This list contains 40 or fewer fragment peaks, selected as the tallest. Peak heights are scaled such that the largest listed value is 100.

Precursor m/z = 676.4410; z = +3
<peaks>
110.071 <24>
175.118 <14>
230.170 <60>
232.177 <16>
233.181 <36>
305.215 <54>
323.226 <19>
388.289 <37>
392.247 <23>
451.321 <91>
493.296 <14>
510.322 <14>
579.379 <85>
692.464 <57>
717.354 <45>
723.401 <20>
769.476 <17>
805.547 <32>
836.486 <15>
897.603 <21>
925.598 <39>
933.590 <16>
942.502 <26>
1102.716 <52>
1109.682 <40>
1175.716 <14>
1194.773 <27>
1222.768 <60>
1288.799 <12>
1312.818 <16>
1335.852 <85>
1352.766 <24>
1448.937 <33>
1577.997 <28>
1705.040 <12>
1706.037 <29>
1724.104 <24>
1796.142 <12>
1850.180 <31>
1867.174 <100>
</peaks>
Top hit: [TMTpro]-STK[TMTpro]PSLLIQK[TMTpro], secure, 99%
Modified residues: a TMTpro tag on the N-terminus, a TMTpro tag on K3 and a TMTpro tag on K10
Calculated mass: 2026.2972 Da
Mass error: +2.0 ppm
Share of listed intensity explained: 52%
Bonds covered: 8 of 9
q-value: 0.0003
Source protein: Apolipoprotein B-100 (Apob, E9Q414)
Location: 516-525
Order taken from the database: P4-S5
Labelled peaks: whole tag (305.215), b1 (392.247), y1 (451.321), b2 (493.296), y2 (579.379), y3 (692.464), y4 (805.547), a3 (897.603), b3 (925.598), y7 (1102.716), b5 (1109.682), a6 (1194.773), b6 (1222.768), b7 (1335.852), b8 (1448.937)

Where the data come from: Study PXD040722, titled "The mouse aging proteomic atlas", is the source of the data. The sample originates from Mus musculus. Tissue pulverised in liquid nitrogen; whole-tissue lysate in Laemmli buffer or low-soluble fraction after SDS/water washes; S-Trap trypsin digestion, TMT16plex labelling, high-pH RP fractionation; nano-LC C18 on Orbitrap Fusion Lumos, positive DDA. The sample: strain: C57BL/6J; genotype: wild type; mixed in run: ages 6, 15, 24 and 30 months. The protease here was trypsin. The mass spectrometer was Orbitrap Fusion Lumos.